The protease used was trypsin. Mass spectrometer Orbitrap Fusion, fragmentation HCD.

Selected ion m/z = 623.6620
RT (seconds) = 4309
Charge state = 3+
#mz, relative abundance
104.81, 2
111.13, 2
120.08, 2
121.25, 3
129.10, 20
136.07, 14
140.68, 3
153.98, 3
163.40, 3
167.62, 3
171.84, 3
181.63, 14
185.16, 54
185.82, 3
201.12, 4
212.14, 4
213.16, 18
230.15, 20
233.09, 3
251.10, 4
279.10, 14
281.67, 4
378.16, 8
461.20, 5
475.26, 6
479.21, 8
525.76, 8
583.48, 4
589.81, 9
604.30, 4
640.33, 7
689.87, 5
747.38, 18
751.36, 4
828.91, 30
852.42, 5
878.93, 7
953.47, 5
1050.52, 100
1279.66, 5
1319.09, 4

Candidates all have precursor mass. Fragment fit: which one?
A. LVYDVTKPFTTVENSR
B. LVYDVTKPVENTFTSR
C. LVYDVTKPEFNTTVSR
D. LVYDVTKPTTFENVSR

Best fit: D

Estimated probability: 0.99
Peak assignments: {"1050.52": "y9", "185.16": "a2", "828.91": "y14++", "230.15": "int. TK", "213.16": "b2", "747.38": "y13++", "279.10": "int. YD", "136.07": "immonium Y", "589.81": "y10++", "378.16": "int. VYD", "525.76": "y9++", "479.21": "int. YDVT", "640.33": "y11++", "475.26": "y4", "953.47": "y8", "689.87": "y12++", "1279.66": "y11", "852.42": "y7", "251.10": "int. YD-CO", "604.30": "y5", "201.12": "int. VT", "212.14": "int. TK-H2O", "120.08": "immonium F"}